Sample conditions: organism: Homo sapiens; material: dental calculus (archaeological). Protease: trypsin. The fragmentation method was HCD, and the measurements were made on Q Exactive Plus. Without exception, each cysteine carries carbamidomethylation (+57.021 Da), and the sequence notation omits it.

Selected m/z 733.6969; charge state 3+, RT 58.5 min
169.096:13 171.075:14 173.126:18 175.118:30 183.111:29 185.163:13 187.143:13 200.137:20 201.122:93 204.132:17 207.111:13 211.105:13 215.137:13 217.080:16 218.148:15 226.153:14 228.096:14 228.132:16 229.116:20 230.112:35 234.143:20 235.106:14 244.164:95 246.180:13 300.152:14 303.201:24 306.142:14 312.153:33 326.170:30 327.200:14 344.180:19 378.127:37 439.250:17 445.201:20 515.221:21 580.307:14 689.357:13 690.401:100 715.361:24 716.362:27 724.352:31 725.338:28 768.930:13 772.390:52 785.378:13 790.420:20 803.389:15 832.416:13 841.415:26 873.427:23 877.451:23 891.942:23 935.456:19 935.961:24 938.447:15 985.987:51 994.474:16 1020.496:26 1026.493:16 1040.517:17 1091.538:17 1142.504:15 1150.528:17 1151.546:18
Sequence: EVTSTIQ(deam)RDQYSSGTIQ(deam)GVK, 50%; EVTSTIQRDQ(deam)YSSGTIQ(deam)GVK, 35%
The doubt is over which residue is modified.
Precursor neutral mass: 2198.069 Da
Annotated peaks, taking the likeliest candidate: [(246.18, "y2"), (303.20, "y3"), (790.42, "y8"), (877.45, "y9"), (1040.52, "y10"), (841.42, "y15 2+"), (891.94, "y16 2+"), (935.46, "y17 2+"), (985.99, "y18 2+"), (229.12, "b2"), (1151.55, "y11-NH3"), (832.42, "y15-H2O 2+"), (1026.49, "y19-H2O 2+"), (211.11, "b2-H2O"), (312.15, "b3-H2O"), (201.12, "a2"), (300.15, "IQ(deam)G internal"), (326.17, "TIQ(deam)-H2O internal"), (344.18, "TIQ(deam) internal"), (935.96, "y17 2+ isotope")]